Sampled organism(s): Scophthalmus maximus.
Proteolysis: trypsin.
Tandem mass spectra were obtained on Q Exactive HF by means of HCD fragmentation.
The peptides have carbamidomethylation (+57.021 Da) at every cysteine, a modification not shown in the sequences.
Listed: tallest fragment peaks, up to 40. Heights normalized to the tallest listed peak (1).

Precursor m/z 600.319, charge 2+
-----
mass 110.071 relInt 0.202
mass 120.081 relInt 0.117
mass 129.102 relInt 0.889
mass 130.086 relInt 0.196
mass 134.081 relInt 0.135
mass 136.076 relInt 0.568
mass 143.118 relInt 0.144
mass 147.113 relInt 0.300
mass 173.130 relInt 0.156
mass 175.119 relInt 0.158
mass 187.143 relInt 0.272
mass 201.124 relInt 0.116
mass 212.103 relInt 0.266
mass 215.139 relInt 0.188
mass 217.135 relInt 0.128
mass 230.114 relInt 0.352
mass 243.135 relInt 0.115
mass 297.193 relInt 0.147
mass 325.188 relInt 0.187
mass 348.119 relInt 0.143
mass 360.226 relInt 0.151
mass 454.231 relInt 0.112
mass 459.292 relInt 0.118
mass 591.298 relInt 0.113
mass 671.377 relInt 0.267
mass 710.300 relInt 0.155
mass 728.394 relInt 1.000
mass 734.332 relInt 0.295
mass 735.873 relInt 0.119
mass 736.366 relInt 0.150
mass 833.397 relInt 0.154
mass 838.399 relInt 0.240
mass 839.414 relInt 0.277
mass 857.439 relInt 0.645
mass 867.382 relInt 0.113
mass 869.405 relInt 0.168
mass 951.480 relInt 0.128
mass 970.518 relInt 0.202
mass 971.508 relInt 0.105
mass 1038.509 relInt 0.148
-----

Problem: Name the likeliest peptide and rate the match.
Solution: GATLEGPDVNVK
Chance of being right: 0.99

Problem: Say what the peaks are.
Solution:
147.113  y1
360.226  y3
459.292  y4
671.377  y6
728.394  y7
857.439  y8
970.518  y9
230.114  b3
129.102  y1-18
130.086  y1-17
839.414  y8-18
212.103  b3-18
325.188  b4-18
454.231  b5-18
187.143  int TL-28
215.139  int TL
243.135  int LE

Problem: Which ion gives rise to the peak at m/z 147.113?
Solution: m/z 147.113 is assigned as y1, that is, the last residue (K), charge 1+.

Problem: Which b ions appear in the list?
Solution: b3.